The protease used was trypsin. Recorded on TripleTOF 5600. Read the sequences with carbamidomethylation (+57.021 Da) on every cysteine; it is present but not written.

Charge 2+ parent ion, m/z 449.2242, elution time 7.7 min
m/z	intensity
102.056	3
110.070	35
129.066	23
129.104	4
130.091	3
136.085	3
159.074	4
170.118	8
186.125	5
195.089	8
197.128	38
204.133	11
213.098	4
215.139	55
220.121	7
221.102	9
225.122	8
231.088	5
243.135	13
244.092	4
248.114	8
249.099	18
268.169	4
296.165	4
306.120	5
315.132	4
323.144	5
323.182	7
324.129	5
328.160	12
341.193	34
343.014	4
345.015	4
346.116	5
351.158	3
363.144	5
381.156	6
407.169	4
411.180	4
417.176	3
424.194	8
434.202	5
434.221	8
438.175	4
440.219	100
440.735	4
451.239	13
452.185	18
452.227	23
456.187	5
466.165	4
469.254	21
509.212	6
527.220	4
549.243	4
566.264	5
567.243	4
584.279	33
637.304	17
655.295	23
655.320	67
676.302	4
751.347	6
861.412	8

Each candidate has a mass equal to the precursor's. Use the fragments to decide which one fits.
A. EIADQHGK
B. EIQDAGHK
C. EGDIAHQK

EIADQHGK, labeled A. b and y ions with a match: 8 for A, 5 for B and 1 for C.

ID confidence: 0.99
Annotation: a_1 = 102.056, H immonium = 110.070, y_1-H2O = 129.104, y_2-H2O = 186.125, internal HG = 195.089, y_2 = 204.133, a_2 = 215.139, b_2-H2O = 225.122, b_2 = 243.135, internal DQ = 244.092, b_3-H2O = 296.165, internal ADQ = 315.132, internal QHG = 323.144, y_3-H2O = 323.182, y_6++ = 328.160, y_3 = 341.193, b_4-H2O = 411.180, internal DQHG = 438.175, prec-H2O++ = 440.219, y_4-H2O = 451.239, y_4-NH3 = 452.227, y_4 = 469.254, y_5-H2O = 566.264, y_5-NH3 = 567.243, y_5 = 584.279, y_6-H2O = 637.304, y_6 = 655.320, b_6-H2O = 676.302, b_7 = 751.347